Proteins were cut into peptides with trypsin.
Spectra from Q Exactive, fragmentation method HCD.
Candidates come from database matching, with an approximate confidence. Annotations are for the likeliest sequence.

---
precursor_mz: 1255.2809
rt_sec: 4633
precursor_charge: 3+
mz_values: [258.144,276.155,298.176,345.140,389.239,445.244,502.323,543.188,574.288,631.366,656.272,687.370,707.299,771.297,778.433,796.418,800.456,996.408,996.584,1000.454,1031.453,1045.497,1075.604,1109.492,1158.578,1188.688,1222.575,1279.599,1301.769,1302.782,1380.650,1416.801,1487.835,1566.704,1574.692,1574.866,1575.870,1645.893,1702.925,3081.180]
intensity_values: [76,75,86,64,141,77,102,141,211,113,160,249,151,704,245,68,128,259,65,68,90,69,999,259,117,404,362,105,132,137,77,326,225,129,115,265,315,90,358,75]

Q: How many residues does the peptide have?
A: Length: 35 residues.

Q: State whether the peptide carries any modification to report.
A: Yes. Modification entry: oxidation on M1 and oxidation on M17.

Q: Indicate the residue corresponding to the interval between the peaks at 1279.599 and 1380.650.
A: Measured gap 101.051 versus residue mass 101.048: a match to threonine (T).

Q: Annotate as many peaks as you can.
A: 276.16 [y2], 389.24 [y3], 502.32 [y4], 631.37 [y5], 778.43 [y6], 1075.60 [y9], 1188.69 [y10], 1301.77 [y11], 1416.80 [y12], 1487.84 [y13], 1574.87 [y14], 1645.89 [y15], 1702.93 [y16], 543.19 [b4], 656.27 [b5], 771.30 [b6], 996.41 [b9], 1109.49 [b10], 1222.58 [b11], 1279.60 [b12], 1380.65 [b13], 1566.70 [b15], 1031.45 [b19(2+)], 258.14 [y2-H2O], 707.30 [b6-CH4SO], 1045.50 [b10-CH4SO], 1158.58 [b11-CH4SO], 298.18 [PTV internal], 345.14 [GTAD internal], 445.24 [PTVF internal], 574.29 [PTVFE internal], 687.37 [PTVFEI internal], 1302.78 [y11 M+1], 1575.87 [y14 M+1]

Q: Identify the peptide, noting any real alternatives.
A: M(+15.99)EEHLDPGALLGTADSM(+15.99)NFGASADILPTVFEILEK (firm)

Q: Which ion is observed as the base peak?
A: Ion: y9. m/z: 1075.604. Corresponds to the last 9 residues (PTVFEILEK), charge 1+.

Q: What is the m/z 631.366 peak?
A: The signal at m/z 631.366 is annotated y5: the last 5 residues (EILEK), charge 1+.

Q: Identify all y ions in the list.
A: y2, y3, y4, y5, y6, y9, y10, y11, y12, y13, y14, y15 and y16.